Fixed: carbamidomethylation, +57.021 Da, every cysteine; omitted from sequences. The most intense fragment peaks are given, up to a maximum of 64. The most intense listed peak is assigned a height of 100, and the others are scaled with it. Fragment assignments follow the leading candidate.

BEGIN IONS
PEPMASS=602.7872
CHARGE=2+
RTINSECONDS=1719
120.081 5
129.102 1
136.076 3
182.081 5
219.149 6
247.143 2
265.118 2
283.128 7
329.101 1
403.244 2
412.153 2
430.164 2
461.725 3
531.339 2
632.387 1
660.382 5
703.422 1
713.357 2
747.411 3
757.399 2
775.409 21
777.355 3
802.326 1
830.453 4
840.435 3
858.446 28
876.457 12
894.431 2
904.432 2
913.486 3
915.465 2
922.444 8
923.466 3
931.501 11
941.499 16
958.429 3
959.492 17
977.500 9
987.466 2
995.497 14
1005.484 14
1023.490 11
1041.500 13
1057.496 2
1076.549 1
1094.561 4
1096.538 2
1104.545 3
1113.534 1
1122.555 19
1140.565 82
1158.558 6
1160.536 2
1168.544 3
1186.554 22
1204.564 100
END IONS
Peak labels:
- precursor, 1204.564
- b7-64, 858.446
- b6, 775.409
- b8-64, 959.492
- a8, 995.497
- b8-18, 1005.484
- b8, 1023.490
- b7, 922.444
- y2, 283.128
- a2, 219.149
- immonium F, 120.081
- b5, 660.382
- y1, 182.081
- b7^2, 461.725
- a6, 747.411
- immonium Y, 136.076
- y7, 958.429
- y2-18, 265.118
- b6-18, 757.399
- b3, 403.244
- b4, 531.339
- y7-64, 894.431
- y8, 1057.496
- b7-18, 904.432
- y3-18, 412.153
- b2, 247.143
- y3, 430.164
- y6, 802.326
- a5, 632.387
ID: FVRKEDM(+15.99)TY - 0.99
Elemental formula: C53H81N13O17S; Theoretical neutral mass: 1203.5594 Da; Matched intensity: 54%; Backbone bonds with an ion: 8 of 8; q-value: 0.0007; Protein match: Serine/arginine-rich splicing factor 1 (SRSF1, Q07955); Order not shown by the fragments: none

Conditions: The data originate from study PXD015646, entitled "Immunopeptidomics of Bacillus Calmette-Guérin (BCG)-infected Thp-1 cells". Conditions of this sample: organism: Homo sapiens infected with Mycobacterium bovis BCG; strain: THP-1; material: macrophage-like cells (PMA-differentiated); treatment: infection with BCG-GFP; extract: HLA class I-bound peptides (W6/32 immunoprecipitation); fraction: pooled even HPLC fractions. The peptides were measured without protease digestion. Spectrometer: Orbitrap Fusion Lumos.